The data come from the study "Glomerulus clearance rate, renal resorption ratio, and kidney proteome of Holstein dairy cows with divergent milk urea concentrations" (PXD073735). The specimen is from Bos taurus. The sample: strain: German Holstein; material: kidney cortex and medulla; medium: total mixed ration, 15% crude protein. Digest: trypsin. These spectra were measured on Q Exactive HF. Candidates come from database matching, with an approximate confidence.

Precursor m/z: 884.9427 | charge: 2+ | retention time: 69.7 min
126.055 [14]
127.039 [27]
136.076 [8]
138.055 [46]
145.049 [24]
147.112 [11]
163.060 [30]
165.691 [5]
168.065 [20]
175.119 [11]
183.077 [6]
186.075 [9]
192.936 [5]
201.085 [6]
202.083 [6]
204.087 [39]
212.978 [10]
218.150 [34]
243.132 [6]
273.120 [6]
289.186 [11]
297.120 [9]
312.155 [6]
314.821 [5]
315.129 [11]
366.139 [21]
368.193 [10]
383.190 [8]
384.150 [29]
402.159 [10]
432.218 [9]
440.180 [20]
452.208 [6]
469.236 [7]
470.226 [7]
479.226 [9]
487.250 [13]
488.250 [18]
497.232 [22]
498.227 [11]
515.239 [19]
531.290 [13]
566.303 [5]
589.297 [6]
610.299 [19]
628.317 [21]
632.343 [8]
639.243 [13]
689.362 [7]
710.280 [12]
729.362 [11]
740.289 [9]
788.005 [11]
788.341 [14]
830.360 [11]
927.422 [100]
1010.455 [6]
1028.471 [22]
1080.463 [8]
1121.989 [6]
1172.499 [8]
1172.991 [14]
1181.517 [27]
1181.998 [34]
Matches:
1. EANSIIITPGYGLC[+47.9847]AAK | 0.90
Mods: trioxidation on C14
Monoisotopic mass: 1767.8713 Da
Precursor error: -0.3 ppm
Explained intensity: 35%
Backbone bonds with an ion: 9 of 16
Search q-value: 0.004
Protein match: NAD(P) transhydrogenase, mitochondrial (NNT, P11024)
Residues: 923-939
Species: Bos taurus
Residues whose order the peaks leave open: E1-A2, P9-L13
Matched peaks:
- 136.076: imm. Y
- 147.112: y1
- 183.077: b2-H2O
- 201.085: b2
- 218.150: y2
- 273.120: int(ANS)
- 289.186: y3
- 297.120: b3-H2O
- 315.129: b3
- 384.150: b4-H2O
- 402.159: b4
- 440.180: y4
- 488.250: int(PGYGL)
- 497.232: b5-H2O
- 639.243: int(PGYGLC[+47.9847])
- 927.422: y9
- 1010.455: y10-H2O
- 1028.471: y10